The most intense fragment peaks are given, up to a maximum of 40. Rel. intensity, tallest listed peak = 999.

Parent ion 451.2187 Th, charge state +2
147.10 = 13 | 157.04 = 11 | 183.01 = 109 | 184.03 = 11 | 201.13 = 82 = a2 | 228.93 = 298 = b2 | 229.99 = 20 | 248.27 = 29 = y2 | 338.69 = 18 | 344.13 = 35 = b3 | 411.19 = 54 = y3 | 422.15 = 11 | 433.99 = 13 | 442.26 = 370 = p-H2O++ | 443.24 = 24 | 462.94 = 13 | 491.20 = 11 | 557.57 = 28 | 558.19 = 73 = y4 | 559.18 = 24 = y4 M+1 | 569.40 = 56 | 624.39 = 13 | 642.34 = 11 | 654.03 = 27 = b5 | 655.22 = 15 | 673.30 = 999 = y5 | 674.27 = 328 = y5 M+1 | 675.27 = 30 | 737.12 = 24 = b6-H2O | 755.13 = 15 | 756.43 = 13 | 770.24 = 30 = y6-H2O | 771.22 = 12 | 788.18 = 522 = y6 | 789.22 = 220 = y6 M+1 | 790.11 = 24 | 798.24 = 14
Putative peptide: IDDFYTK
Reliability: near certain, 99%
Modified residues: none | Formula: C42H60N8O14 | Explained intensity: 87%

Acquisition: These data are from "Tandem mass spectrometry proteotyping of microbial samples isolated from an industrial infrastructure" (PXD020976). Enzyme: trypsin. Analysis was carried out on LTQ Orbitrap. Fragment masses are of low resolution, good to about 0.5 m/z.